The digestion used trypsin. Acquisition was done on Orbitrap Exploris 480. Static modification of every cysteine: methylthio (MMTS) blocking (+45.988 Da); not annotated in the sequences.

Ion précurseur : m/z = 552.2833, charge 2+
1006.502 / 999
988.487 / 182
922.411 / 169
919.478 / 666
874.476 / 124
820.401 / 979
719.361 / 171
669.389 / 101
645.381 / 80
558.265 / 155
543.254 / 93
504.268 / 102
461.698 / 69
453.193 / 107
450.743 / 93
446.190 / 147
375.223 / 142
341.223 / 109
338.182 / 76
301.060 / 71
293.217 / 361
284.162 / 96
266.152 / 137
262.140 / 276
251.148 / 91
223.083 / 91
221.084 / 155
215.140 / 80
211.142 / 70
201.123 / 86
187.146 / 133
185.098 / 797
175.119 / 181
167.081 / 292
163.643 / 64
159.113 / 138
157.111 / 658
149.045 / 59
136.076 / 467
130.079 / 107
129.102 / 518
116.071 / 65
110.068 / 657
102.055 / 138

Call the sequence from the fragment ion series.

The precursor ion at m/z 552.2833 carries charge 2+, so its neutral mass is 1102.552 Da.

Beginning at water plus a proton (19.018), read the y ions from the C-terminus:
y2 262.140: +243.122 = perhaps D + K, or R + S (order unknown)
y3 375.223: +113.083 = L/I
y4 504.268: +129.045 = E
y6 719.361: +215.093 = perhaps N + T, or Q + S (order unknown)
y7 820.401: +101.040 = T
y8 919.478: +99.077 = V
y9 1006.502: +87.024 = S
Beyond the last y ion, up to the whole peptide (MH+): 97.06 = P

That gives PSVT[gap 215.093]EL[gap 243.122]; these steps do not settle the rest. L stands for leucine or isoleucine, which have the same mass.

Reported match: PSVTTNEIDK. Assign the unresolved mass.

- TN: calculated 215.091, observed 215.093
- DK: calculated 243.122, observed 243.122
Calculated mass 1102.551 Da; observed 1102.552 Da.

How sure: 0.99
Peak labels: 1006.502: y9, 820.401: y7, 919.478: y8, 129.102: y1-H2O, 167.081: b2-H2O, 262.140: y2, 988.487: y9-H2O, 719.361: y6, 446.190: TTNE internal, 375.223: y3, 102.055: immonium E, 266.152: b3-H2O, 504.268: y4, 284.162: b3